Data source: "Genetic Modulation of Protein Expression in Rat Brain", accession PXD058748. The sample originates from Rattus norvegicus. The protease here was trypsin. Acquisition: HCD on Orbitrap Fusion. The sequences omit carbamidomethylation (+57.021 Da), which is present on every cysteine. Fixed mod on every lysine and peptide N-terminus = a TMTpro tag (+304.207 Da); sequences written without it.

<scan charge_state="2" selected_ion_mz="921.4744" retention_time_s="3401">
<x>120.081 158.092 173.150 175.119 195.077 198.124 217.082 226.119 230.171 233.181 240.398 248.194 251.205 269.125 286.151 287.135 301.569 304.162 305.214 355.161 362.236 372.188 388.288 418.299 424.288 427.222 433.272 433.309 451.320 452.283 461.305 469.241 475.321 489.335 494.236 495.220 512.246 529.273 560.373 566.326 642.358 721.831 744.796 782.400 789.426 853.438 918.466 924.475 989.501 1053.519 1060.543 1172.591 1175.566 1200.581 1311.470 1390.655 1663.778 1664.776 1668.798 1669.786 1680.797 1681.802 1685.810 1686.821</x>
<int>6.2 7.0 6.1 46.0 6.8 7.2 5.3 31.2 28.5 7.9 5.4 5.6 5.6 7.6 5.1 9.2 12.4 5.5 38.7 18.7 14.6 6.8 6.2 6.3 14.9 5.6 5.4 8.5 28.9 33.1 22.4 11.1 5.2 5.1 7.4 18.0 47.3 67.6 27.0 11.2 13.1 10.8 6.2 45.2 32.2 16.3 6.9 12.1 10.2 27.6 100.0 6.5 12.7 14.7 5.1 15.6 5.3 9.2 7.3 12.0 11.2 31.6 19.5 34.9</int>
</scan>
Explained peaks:
175.119 y1
304.162 y2
529.273 y4
642.358 y5
789.426 y6
918.466 y7
989.501 y8
1060.543 y9
1175.566 y10
1390.655 y12
452.283 b1
566.326 b2
782.400 b4
853.438 b5
924.475 b6
1053.519 b7
1200.581 b8
158.092 y1-NH3
286.151 y2-H2O
287.135 y2-NH3
512.246 y4-NH3
424.288 a1
1172.591 a8
198.124 int. PQ-CO
217.082 int. TD
226.119 int. PQ
355.161 int. PQE
120.081 immonium F
305.214 whole tag
Ranking:
- FNTDAAEFIPQER (confidence 0.99)
Mods: only the fixed ones; Elemental formula: C76[13C]7H125N19[15N]2O26; Monoisotopic mass: 1840.9280 Da; Precursor error: +3.4 ppm; Bond coverage: 11 of 12; Precursor neutral mass: 1840.934 Da; Residues the ladder does not order: P10-Q11